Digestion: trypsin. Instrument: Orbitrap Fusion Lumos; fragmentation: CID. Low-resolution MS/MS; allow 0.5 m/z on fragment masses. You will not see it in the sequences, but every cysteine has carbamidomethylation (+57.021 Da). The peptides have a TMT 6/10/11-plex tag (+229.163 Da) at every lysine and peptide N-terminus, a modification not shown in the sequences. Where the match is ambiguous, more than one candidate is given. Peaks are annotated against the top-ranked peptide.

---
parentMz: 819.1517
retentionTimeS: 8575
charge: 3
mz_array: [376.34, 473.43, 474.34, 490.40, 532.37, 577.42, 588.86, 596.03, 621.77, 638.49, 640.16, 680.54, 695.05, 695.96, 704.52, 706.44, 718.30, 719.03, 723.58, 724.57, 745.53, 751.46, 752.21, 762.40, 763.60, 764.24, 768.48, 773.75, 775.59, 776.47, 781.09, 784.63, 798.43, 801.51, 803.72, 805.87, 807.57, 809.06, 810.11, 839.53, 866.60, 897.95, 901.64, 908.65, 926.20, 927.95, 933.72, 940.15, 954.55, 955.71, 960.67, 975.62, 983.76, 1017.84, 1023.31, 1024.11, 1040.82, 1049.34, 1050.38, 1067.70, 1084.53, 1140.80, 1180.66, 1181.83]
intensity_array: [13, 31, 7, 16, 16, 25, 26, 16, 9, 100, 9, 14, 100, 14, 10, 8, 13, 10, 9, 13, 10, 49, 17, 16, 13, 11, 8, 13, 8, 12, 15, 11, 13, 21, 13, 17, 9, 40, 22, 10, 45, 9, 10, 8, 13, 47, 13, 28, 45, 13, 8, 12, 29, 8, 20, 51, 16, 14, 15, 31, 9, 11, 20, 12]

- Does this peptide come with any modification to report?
  None to report.

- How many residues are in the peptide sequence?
  15 amino acid residues.

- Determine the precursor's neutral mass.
  2454.433 Da, which is the difference m/z − 1.00728 multiplied by 3.

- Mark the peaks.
  b8++ 695.05, b7++ 638.49, b9++ 751.46, y6+ 954.55, b11++ 866.60, b10++ 809.06, y7+ 1067.70, b13++ 983.76, b12++ 940.15, y3+ 577.42, y8+ 1180.66, y2+ 490.40, b14++ 1040.82, b5++ 532.37, y1+ 376.34, y6+ M+1 955.71, y4+ 724.57, y8+ M+1 1181.83, y5+ 839.53, y4-H2O+ 706.44

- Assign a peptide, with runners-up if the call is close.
  KYLAEIVLIDDFSNK
Confidence: almost certain
Could also be: none close

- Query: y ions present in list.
  y1, y2, y3, y4, y5, y6, y7 and y8.